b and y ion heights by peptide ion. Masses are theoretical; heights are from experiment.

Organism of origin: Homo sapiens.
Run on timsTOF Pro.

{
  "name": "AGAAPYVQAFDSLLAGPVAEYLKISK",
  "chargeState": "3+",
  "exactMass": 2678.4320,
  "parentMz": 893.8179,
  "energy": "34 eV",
  "mz": [271.140, 630.325, 638.369, 758.383, 829.420, 926.017, 951.551, 961.535, 976.489, 1025.565, 1075.099, 1091.516, 1147.672, 1156.630, 1205.157, 1223.654, 1240.675, 1532.774],
  "RelativeIntensity": [908, 545, 949, 515, 555, 515, 777, 646, 989, 484, 979, 605, 999, 767, 545, 848, 575, 232],
  "ann": ["b4", "b7", "y12^2", "b8", "b9", "y17^2", "y8", "y18^2", "b10", "y19^2", "y20^2", "b11", "y10", "y21^2", "y22^2", "b24^2", "y23^2", "b16"]
}

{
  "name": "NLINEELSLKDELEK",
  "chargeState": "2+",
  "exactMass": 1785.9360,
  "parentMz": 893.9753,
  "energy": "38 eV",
  "mz": [228.134, 341.218, 389.239, 713.346, 826.430, 874.488, 961.520, 1074.604],
  "RelativeIntensity": [682, 435, 500, 539, 109, 594, 999, 223],
  "ann": ["b2", "b3", "y3", "b6", "b7", "y7", "y8", "y9"]
}

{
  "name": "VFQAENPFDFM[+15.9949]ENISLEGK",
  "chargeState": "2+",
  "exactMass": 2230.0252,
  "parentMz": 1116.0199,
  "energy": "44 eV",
  "mz": [333.177, 375.203, 446.240, 446.261, 533.293, 575.282, 646.377, 689.325, 760.420, 786.378, 889.463, 933.446, 1036.498, 1048.473, 1183.566, 1342.577, 1542.714],
  "RelativeIntensity": [447, 944, 999, 392, 447, 441, 287, 563, 270, 270, 309, 756, 552, 215, 447, 381, 276],
  "ann": ["y3", "b3", "b4", "y4", "y5", "b5", "y6", "b6", "y7", "b7", "y8", "b8", "y9", "b9", "y10", "b11", "y13"]
}

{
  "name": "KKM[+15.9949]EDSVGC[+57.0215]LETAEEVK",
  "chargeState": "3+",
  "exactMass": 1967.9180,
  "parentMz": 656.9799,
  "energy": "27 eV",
  "mz": [417.705, 446.216, 459.743, 526.231, 533.275, 539.758, 575.304, 582.773, 617.803, 647.294, 648.302, 676.351, 697.818, 733.337, 735.334, 805.394, 834.403, 862.379, 918.478, 920.919, 1051.455, 1078.509],
  "RelativeIntensity": [530, 999, 758, 511, 400, 520, 279, 874, 613, 344, 358, 804, 297, 525, 214, 455, 581, 302, 260, 516, 228, 270],
  "ann": ["b7^2", "b8^2", "y8^2", "b9^2", "b4", "y9^2", "y5", "b10^2", "y11^2", "b11^2", "b5", "y6", "b12^2", "b13^2", "b6", "y7", "b7", "b15^2", "y8", "y16^2", "b9", "y9"]
}

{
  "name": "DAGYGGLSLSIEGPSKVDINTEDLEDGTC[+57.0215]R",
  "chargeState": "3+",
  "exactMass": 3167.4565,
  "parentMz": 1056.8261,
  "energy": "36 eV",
  "mz": [335.150, 464.178, 493.219, 521.199, 598.248, 634.283, 711.812, 721.315, 737.288, 834.399, 850.372, 873.931, 882.907, 965.399, 1003.460, 1038.018, 1124.524, 1168.040, 1195.490, 1224.582],
  "RelativeIntensity": [612, 867, 341, 921, 929, 728, 713, 410, 457, 782, 147, 496, 983, 341, 418, 441, 527, 999, 503, 596],
  "ann": ["y2", "b5", "y4", "b6", "y10^2", "b7", "y12^2", "b8", "y6", "b9", "y7", "b18^2", "y15^2", "y8", "y18^2", "b21^2", "y20^2", "y21^2", "y10", "y22^2"]
}

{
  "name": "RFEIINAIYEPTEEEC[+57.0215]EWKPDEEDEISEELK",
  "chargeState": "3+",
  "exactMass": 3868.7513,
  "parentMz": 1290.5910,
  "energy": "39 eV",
  "mz": [780.867, 844.468, 957.552, 1249.658, 1432.633],
  "RelativeIntensity": [980, 194, 999, 953, 379],
  "ann": ["y13^2", "b7", "b8", "b10", "y12"]
}

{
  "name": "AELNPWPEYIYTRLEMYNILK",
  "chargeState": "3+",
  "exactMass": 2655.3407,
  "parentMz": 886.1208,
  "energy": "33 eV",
  "mz": [314.171, 428.214, 525.267, 650.387, 711.346, 722.387, 778.929, 860.461, 924.982, 973.508, 1066.548, 1115.074, 1172.096, 1228.638],
  "RelativeIntensity": [481, 999, 751, 623, 368, 608, 406, 428, 158, 458, 759, 601, 601, 390],
  "ann": ["b3", "b4", "b5", "y5", "b6", "y11^2", "y12^2", "y13^2", "y14^2", "y15^2", "y16^2", "y17^2", "y18^2", "y19^2"]
}

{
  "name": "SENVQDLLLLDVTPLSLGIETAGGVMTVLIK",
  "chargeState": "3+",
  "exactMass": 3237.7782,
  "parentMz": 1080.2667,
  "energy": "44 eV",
  "mz": [260.197, 331.125, 373.281, 430.193, 472.349, 545.320, 558.252, 573.397, 609.842, 666.384, 673.279, 704.438, 751.437, 786.363, 794.953, 803.506, 860.527, 899.447, 900.021, 917.549, 950.545, 988.586, 1000.079, 1012.531, 1057.593, 1089.634, 1114.135, 1125.615, 1170.677, 1218.676, 1227.219, 1240.642, 1283.761, 1331.760, 1339.710, 1388.782, 1440.758, 1501.866],
  "RelativeIntensity": [290, 317, 234, 254, 475, 237, 425, 705, 613, 231, 280, 468, 175, 485, 231, 310, 722, 814, 959, 999, 883, 656, 195, 620, 768, 442, 165, 317, 280, 208, 66, 115, 125, 92, 247, 323, 66, 79],
  "ann": ["y2", "b3", "y3", "b4", "y4", "y11^2", "b5", "y5", "y12^2", "y13^2", "b6", "y6", "y15^2", "b7", "y16^2", "y7", "y8", "b8", "y18^2", "y9", "y19^2", "y10", "y20^2", "b9", "y21^2", "y11", "y22^2", "b10", "y23^2", "y12", "y24^2", "b11", "y25^2", "y13", "b12", "y14", "b13", "y15"]
}

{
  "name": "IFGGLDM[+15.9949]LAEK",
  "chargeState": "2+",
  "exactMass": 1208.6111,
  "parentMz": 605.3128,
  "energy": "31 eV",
  "mz": [261.160, 318.181, 347.193, 375.203, 460.277, 603.314, 607.312, 722.339, 750.349, 835.423, 892.444, 949.466, 1096.534],
  "RelativeIntensity": [999, 463, 288, 404, 336, 419, 590, 258, 141, 297, 580, 823, 239],
  "ann": ["b2", "b3", "y3", "b4", "y4", "b6", "y5", "y6", "b7", "y7", "y8", "y9", "y10"]
}

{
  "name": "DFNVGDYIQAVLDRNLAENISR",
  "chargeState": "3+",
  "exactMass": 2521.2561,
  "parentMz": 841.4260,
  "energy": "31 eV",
  "mz": [263.103, 377.146, 476.214, 533.235, 594.310, 648.262, 735.905, 799.934, 811.326, 856.476, 860.918, 917.460, 924.410, 938.008, 1024.032, 1073.566, 1130.588, 1131.063],
  "RelativeIntensity": [866, 955, 703, 592, 570, 637, 999, 880, 747, 940, 614, 481, 340, 555, 866, 363, 540, 548],
  "ann": ["b2", "b3", "b4", "b5", "y10^2", "b6", "y13^2", "y14^2", "b7", "y15^2", "b15^2", "b16^2", "b8", "y16^2", "y18^2", "y19^2", "y20^2", "b20^2"]
}